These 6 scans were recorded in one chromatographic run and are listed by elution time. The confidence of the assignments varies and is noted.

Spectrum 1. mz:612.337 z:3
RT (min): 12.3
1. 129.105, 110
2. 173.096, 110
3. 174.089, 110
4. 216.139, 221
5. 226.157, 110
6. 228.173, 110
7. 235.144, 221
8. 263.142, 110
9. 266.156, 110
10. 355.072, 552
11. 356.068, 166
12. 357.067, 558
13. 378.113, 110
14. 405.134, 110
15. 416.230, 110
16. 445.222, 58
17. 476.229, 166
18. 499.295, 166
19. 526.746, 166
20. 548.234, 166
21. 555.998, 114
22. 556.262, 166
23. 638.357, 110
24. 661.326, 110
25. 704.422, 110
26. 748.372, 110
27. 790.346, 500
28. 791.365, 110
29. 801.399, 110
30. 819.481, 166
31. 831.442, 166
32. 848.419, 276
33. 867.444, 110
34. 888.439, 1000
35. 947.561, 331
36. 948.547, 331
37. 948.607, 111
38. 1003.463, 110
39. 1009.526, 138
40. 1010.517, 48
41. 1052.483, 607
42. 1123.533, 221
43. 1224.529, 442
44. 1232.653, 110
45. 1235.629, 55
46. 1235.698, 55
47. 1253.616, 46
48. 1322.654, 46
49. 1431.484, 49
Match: KILQVHIDPGMKDGQR (unlikely, 30%); alternatively something else (likely, 70%)
Fragment ions: 888.439 y8 | 1003.463 y9 | 1253.616 y11 | 947.561 b8

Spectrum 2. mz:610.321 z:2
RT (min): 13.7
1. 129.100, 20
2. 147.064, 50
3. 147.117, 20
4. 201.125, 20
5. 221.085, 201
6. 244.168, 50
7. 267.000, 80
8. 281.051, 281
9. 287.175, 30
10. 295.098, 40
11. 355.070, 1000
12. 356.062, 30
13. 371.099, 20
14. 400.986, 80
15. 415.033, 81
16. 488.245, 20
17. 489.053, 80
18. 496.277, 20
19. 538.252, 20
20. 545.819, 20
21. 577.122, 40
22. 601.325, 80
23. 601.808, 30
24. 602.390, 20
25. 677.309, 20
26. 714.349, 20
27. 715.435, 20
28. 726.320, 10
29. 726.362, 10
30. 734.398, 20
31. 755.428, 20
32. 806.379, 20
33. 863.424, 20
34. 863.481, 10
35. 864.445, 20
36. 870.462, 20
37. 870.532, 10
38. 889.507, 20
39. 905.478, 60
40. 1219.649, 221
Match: LSNAGSSPYVPK (possible, 40%); alternatively something else (possible, 60%)
Fragment ions: 244.168 y2 | 905.478 y9 | 201.125 b2 | 714.349 b8 | 287.175 a3 | 601.325 parent-H2O^2 | 601.808 parent-NH3^2

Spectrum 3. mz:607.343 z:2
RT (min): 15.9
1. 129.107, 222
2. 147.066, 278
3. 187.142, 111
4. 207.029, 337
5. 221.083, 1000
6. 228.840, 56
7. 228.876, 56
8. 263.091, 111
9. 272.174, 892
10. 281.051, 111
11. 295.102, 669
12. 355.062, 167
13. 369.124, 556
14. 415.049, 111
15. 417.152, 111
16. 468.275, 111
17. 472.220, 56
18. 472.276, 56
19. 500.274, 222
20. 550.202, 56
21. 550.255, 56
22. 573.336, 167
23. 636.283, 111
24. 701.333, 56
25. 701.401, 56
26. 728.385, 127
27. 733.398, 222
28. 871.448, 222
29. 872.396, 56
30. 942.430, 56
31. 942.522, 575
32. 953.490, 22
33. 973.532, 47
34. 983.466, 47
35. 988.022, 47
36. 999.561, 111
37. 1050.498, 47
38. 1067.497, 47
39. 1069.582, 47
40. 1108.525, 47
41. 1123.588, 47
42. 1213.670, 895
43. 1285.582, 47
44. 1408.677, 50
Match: TIKELIEDPR (possible, 60%); alternatively something else (possible, 40%)
Fragment ions: 272.174 y2 | 871.448 y7 | 999.561 y8 | 500.274 y8^2 | 472.276 b4 | 942.522 b8 | 187.142 a2

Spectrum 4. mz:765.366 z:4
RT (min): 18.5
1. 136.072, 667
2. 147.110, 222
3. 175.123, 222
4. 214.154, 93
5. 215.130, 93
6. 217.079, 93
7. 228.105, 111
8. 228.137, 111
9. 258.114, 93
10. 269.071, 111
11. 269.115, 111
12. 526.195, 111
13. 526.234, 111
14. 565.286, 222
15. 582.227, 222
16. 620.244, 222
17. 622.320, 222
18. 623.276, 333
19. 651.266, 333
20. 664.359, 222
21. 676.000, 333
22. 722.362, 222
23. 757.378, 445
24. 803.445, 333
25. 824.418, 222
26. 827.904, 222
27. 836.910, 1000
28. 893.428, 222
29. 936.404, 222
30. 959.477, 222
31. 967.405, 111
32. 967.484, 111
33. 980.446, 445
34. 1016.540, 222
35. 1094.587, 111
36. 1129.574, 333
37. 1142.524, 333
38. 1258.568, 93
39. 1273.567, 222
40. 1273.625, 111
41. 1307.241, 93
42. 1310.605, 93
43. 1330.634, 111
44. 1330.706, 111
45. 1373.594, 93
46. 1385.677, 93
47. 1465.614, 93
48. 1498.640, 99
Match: GHLENISNNYMIGATNAENGEANNLKNR (possible, 60%); alternatively something else (possible, 40%)
Fragment ions: 1129.574 y10 | 565.286 y10^2 | 722.362 y13^2 | 836.910 y16^2 | 893.428 y17^2 | 1142.524 b10 | 1273.567 b11 | 827.904 y16-H2O^2

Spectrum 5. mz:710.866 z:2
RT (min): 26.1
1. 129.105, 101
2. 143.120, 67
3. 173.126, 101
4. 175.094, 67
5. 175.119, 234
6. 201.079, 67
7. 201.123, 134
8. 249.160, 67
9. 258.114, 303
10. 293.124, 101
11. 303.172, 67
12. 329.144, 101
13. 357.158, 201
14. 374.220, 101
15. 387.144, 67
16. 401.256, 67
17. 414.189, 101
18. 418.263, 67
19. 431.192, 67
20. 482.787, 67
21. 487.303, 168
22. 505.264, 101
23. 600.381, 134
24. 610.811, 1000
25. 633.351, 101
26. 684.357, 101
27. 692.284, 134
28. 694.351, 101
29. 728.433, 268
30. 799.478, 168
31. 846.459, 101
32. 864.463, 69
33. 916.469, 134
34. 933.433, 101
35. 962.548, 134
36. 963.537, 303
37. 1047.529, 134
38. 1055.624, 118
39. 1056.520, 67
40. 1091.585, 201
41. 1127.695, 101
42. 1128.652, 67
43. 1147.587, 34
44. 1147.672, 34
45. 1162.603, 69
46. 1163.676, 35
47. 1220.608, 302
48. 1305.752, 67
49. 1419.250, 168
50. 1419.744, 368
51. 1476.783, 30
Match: DAAAEYAQLLAQR with an M+1 precursor (probable, 90%)
Explained intensity: 31%
Fragment ions: 175.119 y1 | 303.172 y2 | 374.220 y3 | 487.303 y4 | 600.381 y5 | 728.433 y6 | 799.478 y7 | 962.548 y8 | 1091.585 y9 | 1162.603 y10 | 258.114 b3 | 329.144 b4 | 692.284 b7 | 933.433 b9

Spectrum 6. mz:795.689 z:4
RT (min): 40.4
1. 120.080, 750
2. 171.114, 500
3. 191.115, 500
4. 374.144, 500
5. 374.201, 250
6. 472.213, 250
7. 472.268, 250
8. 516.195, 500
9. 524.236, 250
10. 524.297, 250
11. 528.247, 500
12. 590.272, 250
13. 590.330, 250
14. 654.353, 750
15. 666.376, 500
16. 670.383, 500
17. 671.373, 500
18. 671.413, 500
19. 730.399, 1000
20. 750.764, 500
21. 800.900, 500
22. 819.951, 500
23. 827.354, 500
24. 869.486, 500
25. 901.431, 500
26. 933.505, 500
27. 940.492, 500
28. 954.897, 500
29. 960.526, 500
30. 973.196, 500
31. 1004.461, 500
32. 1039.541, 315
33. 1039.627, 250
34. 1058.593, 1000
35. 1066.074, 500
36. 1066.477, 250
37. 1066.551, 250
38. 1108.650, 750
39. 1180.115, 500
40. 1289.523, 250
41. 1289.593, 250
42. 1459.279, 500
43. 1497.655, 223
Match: AVIFDRLSGVQQQVIGEGTHFLIPWLQK (possible, 60%); alternatively something else (possible, 40%)
Fragment ions: 670.383 y11^2 | 819.951 y14^2 | 869.486 y15^2 | 933.505 y16^2 | 171.114 b2 | 1058.593 b10 | 654.353 y5-NH3 | 940.492 b18-H2O^2 | 120.080 imm. F

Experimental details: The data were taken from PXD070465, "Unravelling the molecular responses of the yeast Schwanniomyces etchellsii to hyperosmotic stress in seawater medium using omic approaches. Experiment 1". Sample details: organism: Schwanniomyces etchellsii; strain: CECT 11406; material: yeast cells. The protease used was trypsin. Instrument = TripleTOF 6600+.